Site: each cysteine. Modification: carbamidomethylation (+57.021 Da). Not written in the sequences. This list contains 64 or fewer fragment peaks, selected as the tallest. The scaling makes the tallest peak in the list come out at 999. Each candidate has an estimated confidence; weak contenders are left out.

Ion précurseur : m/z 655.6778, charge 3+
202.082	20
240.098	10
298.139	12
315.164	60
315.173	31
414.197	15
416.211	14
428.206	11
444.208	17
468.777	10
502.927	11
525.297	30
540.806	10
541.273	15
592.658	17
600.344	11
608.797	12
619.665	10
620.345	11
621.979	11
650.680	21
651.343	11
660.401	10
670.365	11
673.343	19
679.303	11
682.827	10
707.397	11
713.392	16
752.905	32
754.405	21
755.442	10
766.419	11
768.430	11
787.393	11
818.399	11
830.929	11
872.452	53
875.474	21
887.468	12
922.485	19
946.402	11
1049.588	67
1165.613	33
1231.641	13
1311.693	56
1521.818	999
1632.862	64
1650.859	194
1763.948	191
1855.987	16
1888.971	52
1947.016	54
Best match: SNLEPLFDNYITNLRR (prob. 0.90)
Modifications: none | Monoisotopic mass: 1964.0116 Da | Precursor mass error: -0.0 ppm | Explained intensity: 72% | Cleavages seen: 5 of 15 | Source protein: Keratin, type II cuticular Hb4 (Krt84, Q99M73) | Residues: 216-231 | Species: Mus musculus | Residues whose order the peaks leave open: S1-N2, P5-L6, F7-D8, N9-R16
Matched peaks: 202.082 b2, 298.139 b3-NH3, 315.164 b3, 444.208 b4, 525.297 y8^2+, 752.905 y12-NH3^2+, 755.442 y6-NH3, 1049.588 y8, 1311.693 y10, 1521.818 y12, 1632.862 y13-H2O, 1650.859 y13, 1763.948 y14

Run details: Sample from Mus musculus. Recorded for this sample: material: bone marrow myeloma cells; treatment: immunoprecipitation with anti-YBX1 antibody; extract: YBX1 immunoprecipitate, in-gel trypsin digest. The protease here was trypsin. Recorded with CID fragmentation (instrument: Q Exactive HF).